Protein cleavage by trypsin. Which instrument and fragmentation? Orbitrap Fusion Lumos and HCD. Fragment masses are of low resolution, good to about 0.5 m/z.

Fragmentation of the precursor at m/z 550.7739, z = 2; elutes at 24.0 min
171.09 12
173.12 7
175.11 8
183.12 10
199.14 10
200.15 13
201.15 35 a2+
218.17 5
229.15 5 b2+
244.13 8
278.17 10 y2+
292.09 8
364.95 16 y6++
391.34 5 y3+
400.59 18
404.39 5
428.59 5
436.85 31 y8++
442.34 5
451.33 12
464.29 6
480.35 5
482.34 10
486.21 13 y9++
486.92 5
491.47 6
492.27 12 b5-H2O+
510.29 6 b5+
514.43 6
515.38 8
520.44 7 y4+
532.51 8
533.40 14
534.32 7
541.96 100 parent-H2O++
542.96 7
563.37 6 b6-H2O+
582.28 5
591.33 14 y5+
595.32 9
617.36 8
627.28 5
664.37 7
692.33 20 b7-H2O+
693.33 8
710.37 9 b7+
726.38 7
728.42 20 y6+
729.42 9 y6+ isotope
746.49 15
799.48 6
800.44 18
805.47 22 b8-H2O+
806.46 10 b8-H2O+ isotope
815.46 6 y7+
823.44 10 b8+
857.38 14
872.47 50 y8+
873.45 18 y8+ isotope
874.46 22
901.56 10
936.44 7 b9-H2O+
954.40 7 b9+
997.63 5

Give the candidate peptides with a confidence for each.
EVGSHAELMK
Probability correct: 99%

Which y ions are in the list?
y2, y3, y4, y5, y6, y7, y8 and y9.

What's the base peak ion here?
That's parent-H2O++ at m/z 541.96, in other words the whole peptide after loss of water.

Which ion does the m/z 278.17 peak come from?
m/z 278.17 represents y2+, namely the last 2 residues (MK), charge 1+.

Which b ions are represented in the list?
b2, b5, b7, b8 and b9.